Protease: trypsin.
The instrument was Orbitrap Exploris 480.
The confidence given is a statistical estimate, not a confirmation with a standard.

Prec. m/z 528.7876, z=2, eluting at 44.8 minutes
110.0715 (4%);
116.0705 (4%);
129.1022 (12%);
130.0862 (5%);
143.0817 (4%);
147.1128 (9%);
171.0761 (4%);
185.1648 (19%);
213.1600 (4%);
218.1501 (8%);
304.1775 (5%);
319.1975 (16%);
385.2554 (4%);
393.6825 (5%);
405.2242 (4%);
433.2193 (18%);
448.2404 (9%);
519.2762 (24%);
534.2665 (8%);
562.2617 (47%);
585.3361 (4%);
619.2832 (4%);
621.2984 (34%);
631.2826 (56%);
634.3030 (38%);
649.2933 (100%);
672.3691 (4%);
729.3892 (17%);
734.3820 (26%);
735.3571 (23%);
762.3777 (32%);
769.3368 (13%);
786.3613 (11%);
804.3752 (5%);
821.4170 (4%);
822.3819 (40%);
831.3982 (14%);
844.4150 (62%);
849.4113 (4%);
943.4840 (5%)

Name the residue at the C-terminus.
R (arginine).

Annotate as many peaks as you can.
185.1648 [a2], 213.1600 [b2], 385.2554 [y3], 585.3361 [y5], 672.3691 [y6], 729.3892 [y7], 844.4150 [y8], 943.4840 [y9]

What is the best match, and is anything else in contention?
#1 LVDGSAEPIR (prob. 99%)
Likely co-fragmented peptide: RFEESLSTDAETAK, 3+, precursor 528.59. Ions: 147.1128 [y1], 218.1501 [y2], 304.1775 [b2], 319.1975 [y3], 433.2193 [b3], 448.2404 [y4], 519.2762 [y5], 562.2617 [b4], 634.3030 [y6], 649.2933 [b5], 735.3571 [y7], 762.3777 [b6], 822.3819 [y8], 849.4113 [b7]